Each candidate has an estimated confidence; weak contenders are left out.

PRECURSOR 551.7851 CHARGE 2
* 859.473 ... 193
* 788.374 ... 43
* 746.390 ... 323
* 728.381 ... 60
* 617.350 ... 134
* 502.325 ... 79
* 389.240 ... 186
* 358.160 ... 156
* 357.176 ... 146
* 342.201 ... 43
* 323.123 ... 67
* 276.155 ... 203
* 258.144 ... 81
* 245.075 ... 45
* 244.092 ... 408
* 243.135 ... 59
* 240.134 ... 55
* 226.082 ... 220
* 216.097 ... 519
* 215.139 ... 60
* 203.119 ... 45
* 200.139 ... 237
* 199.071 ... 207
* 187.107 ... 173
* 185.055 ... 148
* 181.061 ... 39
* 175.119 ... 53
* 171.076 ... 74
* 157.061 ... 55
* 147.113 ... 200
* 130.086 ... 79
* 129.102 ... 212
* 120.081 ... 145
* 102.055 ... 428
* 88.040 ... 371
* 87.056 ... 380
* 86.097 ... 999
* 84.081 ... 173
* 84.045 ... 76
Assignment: NELEDLLEK
How sure: 99%
PTMs: none
Elemental formula: C47H79N11O19
Monoisotopic mass: 1101.5554 Da
Precursor error: +0.3 ppm
Cleavages seen: 7 of 8
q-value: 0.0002
Protein match: Protein SseB (sseB, P0AFZ1)
Taxon: Escherichia coli
Measured neutral mass: 1101.556 Da
Fragment matches:
ion	m/z
y1	147.113
y2	276.155
y3	389.240
y4	502.325
y5	617.350
y6	746.390
y7	859.473
b2	244.092
b3	357.176
y1-H2O	129.102
y1-NH3	130.086
y2-H2O	258.144
y6-H2O	728.381
b2-H2O	226.082
a1	87.056
a2	216.097
internal-EL-CO	215.139
internal-EL	243.135
internal-ED	245.075
internal-DLL	342.201
internal-LED	358.160
immonium E-H2O	84.045
immonium K-NH3	84.081
immonium L/I	86.097
immonium D	88.040
immonium E	102.055

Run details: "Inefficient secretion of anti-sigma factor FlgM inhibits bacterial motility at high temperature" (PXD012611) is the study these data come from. Source species: Escherichia coli. The study compares the proteome and transcriptome of Escherichia coli grown at 37°C and at febrile 42°C to explain why motility drops at high temperature. Proteomes were measured by data-independent acquisition, with a project-specific spectral library built from a pooled peptide sample split into high-pH fractions. Recorded for this sample: run type: fraction series; material: cells; pool: peptides of all growth temperatures (37°C and 42°C); extract: high pH reversed-phase peptide fraction. Digest: trypsin. Measured on Q Exactive.